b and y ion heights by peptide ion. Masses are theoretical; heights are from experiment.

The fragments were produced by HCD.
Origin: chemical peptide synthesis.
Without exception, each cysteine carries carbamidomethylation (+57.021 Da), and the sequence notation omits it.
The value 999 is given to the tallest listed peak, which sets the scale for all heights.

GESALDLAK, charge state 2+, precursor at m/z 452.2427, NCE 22
147.113 <30> [y1], 187.071 <470> [b2], 218.150 <30> [y2], 274.103 <60> [b3], 331.234 <40> [y3], 345.140 <20> [b4], 359.211 <90> [y7++], 446.261 <120> [y4], 458.225 <10> [b5], 559.345 <220> [y5],
630.382 <170> [y6], 717.414 <999> [y7]

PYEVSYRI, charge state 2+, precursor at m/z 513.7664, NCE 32
132.102 <20> [y1], 261.123 <280> [b2], 288.203 <20> [y2], 390.166 <200> [b3], 448.219 <10> [b7++], 451.266 <40> [y3], 489.234 <30> [b4], 538.298 <250> [y4], 637.367 <440> [y5], 766.409 <999> [y6],
929.473 <899> [y7]

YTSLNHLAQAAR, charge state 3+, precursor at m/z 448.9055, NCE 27
175.119 <70> [y1], 246.156 <30> [y2], 265.118 <170> [b2], 317.193 <80> [y3], 358.672 <20> [b6++], 383.720 <200> [y7++], 415.214 <20> [b7++], 440.741 <230> [y8++], 445.252 <140> [y4], 497.283 <110> [y9++],
516.289 <509> [y5], 540.799 <999> [y10++], 591.323 <639> [y11++], 629.373 <290> [y6], 716.336 <20> [b6], 766.432 <140> [y7], 880.475 <90> [y8], 993.559 <10> [y9]

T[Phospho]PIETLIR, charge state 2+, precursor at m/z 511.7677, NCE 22
175.119 <130> [y1], 279.074 <80> [b2], 288.203 <60> [y2], 372.734 <120> [y6++], 392.158 <150> [b3], 401.287 <70> [y3], 421.261 <759> [y7++], 502.335 <230> [y4], 521.201 <40> [b4], 622.248 <30> [b5],
631.377 <779> [y5], 744.461 <659> [y6], 841.514 <999> [y7]

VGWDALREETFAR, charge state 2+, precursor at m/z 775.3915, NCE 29
157.097 <10> [b2], 175.119 <290> [y1], 246.156 <30> [y2], 343.176 <20> [b3], 393.224 <30> [y3], 454.733 <20> [y7++], 458.203 <40> [b4], 494.272 <190> [y4], 511.275 <30> [y8++], 529.241 <20> [b5],
546.793 <999> [y9++], 579.283 <30> [b10++], 604.307 <50> [y10++], 623.315 <80> [y5], 642.325 <10> [b6], 697.347 <30> [y11++], 725.857 <40> [y12++], 752.357 <100> [y6], 798.426 <50> [b7], 927.468 <40> [b8],
1056.511 <110> [b9], 1157.559 <40> [b10], 1304.627 <40> [b11], 1375.664 <120> [b12], 1393.686 <40> [y11]

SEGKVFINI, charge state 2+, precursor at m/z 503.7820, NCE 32
132.102 <739> [y1], 217.082 <989> [b2], 246.145 <849> [y2], 274.103 <80> [b3], 324.671 <60> [b6++], 359.229 <50> [y3], 402.198 <280> [b4], 501.267 <699> [b5], 506.297 <50> [y4], 648.335 <999> [b6],
761.419 <779> [b7], 790.482 <679> [y7], 875.462 <290> [b8], 919.525 <40> [y8]

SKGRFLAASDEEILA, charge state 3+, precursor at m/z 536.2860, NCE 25
203.139 <220> [y2], 517.275 <30> [b10++], 581.796 <90> [b11++], 646.318 <999> [b12++], 702.859 <889> [b13++], 759.402 <50> [b14++], 760.446 <10> [b7], 831.484 <10> [b8], 1291.628 <30> [b12]

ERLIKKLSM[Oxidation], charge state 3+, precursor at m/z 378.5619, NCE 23
166.053 <484> [y1], 253.085 <212> [y2], 286.151 <121> [b2], 368.225 <61> [y6++], 384.758 <212> [b6++], 399.235 <575> [b3], 441.300 <424> [b7++], 484.816 <999> [b8++], 512.319 <454> [b4], 622.359 <484> [y5],
640.414 <121> [b5]

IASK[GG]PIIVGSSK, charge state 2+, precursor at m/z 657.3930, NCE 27
147.113 <20> [y1], 185.128 <80> [b2], 234.145 <20> [y2], 272.160 <20> [b3], 321.177 <10> [y3], 378.198 <90> [y4], 477.267 <90> [y5], 514.298 <120> [b4], 521.816 <110> [y9++], 565.332 <330> [y10++],
590.351 <60> [y6], 600.851 <160> [y11++], 703.435 <20> [y7], 724.435 <20> [b6], 800.488 <999> [y8], 837.519 <20> [b7], 936.588 <30> [b8], 1042.625 <50> [y9], 1129.658 <150> [y10], 1200.695 <30> [y11]

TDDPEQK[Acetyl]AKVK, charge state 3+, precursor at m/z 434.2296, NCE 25
147.113 <40> [y1], 217.082 <200> [b2], 246.181 <40> [y2], 332.109 <100> [b3], 372.242 <20> [y6++], 374.276 <20> [y3], 436.764 <30> [y7++], 445.313 <40> [y4], 485.290 <999> [y8++], 542.803 <669> [y9++],
558.204 <10> [b5], 600.317 <430> [y10++], 615.419 <50> [y5], 743.477 <50> [y6], 872.520 <30> [y7], 969.573 <10> [y8]

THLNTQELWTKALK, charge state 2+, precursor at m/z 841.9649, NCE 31
147.113 <80> [y1], 239.114 <999> [b2], 260.197 <90> [y2], 331.234 <180> [y3], 352.198 <470> [b3], 459.329 <110> [y4], 466.241 <120> [b4], 560.377 <150> [y5], 567.289 <50> [b5], 609.348 <20> [y10++],
612.804 <10> [b10++], 676.852 <40> [b11++], 695.347 <60> [b6], 712.370 <220> [b12++], 722.912 <150> [y12++], 746.456 <140> [y6], 768.912 <90> [b13++], 791.441 <210> [y13++], 824.390 <130> [b7], 859.540 <110> [y7],
937.474 <140> [b8], 988.583 <90> [y8], 1116.641 <90> [y9], 1123.553 <100> [b9], 1217.689 <140> [y10], 1224.601 <80> [b10], 1331.732 <340> [y11], 1352.696 <30> [b11], 1423.733 <20> [b12], 1444.816 <430> [y12]

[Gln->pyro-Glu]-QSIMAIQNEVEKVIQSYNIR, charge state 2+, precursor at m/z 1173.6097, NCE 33
175.119 <220> [y1], 288.203 <110> [y2], 312.155 <230> [b3], 402.246 <70> [y3], 443.196 <919> [b4], 514.233 <999> [b5], 565.309 <100> [y4], 627.317 <240> [b6], 652.341 <290> [y5], 780.400 <320> [y6],
860.455 <120> [y14++], 893.484 <490> [y7], 916.997 <120> [y15++], 952.515 <70> [y16++], 992.552 <270> [y8], 998.461 <90> [b9], 1120.647 <230> [y9], 1249.690 <270> [y10], 1348.758 <210> [y11], 1477.801 <140> [y12],
1591.844 <220> [y13], 1719.902 <250> [y14]